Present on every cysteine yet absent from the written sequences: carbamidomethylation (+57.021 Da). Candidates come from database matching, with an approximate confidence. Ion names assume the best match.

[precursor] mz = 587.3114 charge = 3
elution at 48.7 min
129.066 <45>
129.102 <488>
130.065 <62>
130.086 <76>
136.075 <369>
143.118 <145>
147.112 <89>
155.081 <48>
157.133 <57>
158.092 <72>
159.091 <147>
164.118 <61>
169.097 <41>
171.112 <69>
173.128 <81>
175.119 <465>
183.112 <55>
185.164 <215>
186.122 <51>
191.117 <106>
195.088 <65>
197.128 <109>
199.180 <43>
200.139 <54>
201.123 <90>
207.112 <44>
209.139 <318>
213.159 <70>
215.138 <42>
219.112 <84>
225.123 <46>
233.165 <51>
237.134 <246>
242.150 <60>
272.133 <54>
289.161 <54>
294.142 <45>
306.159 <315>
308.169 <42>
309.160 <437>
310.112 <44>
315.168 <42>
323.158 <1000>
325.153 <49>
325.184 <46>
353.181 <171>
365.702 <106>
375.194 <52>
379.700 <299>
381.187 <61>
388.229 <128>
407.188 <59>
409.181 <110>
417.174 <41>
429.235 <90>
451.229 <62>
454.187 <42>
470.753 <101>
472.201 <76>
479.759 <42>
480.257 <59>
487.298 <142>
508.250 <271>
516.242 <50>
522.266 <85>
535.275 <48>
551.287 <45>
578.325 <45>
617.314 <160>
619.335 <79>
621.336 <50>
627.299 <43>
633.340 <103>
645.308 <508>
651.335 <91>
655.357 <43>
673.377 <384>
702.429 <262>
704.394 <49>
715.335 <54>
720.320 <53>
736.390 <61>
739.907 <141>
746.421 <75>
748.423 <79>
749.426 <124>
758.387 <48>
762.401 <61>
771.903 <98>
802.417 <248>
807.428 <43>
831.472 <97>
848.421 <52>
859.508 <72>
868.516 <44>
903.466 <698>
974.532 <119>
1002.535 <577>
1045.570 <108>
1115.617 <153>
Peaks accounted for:
ion	m/z
y1 +R	175.12
y2 +N	289.16
y3 +V	388.23
y4 +V	487.30
y5 +W	673.38
y6 +E	802.42
y7 +T	903.47
y8 +V	1002.54
y9 +I	1115.62
y11²⁺ +GH	655.36
y13²⁺ +VD	762.40
b2 +HV	237.13
b4 +VD	451.23
b5 +G	508.25
b6 +H	645.31
b6²⁺	323.16
b7 +I	758.39
b7²⁺	379.70
b8²⁺ +V	429.24
b9²⁺ +T	479.76
b13²⁺	736.39
y1-NH3	158.09
y2-NH3	272.13
b6-H2O	627.30
b9-H2O²⁺	470.75
b10-H2O²⁺	535.28
a2	209.14
a5	480.26
a6	617.31
VT-CO internal	173.13
VT-H2O internal	183.11
IV-CO internal	185.16
GH internal	195.09
VT internal	201.12
IV internal	213.16
GHI internal	308.17
DGH internal	310.11
VDGH internal	409.18
TEW internal	417.17
VTEW internal	516.24
imm. W	159.09
Top candidate: HVVDGHIVTEWVVNR (prob. 99%)
PTMs: none | Formula: C79H122N24O22 | Calculated monoisotopic mass: 1758.9166 Da | Backbone bonds with an ion: 12 of 14 | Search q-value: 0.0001 | Observed mass: 1758.912 Da | Stretches of unproven order: H1-V2, V3-D4

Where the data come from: The analysed material came from Moorella thermoacetica ATCC 39073. Conditions of this sample: strain: ATCC 39073; material: spores; treatment: sporulation at 55 °C; medium: meat liver agar; extract: total spore protein extract. Digested with trypsin. Mass spectrometer: Exactive Plus. Fragmentation method: HCD.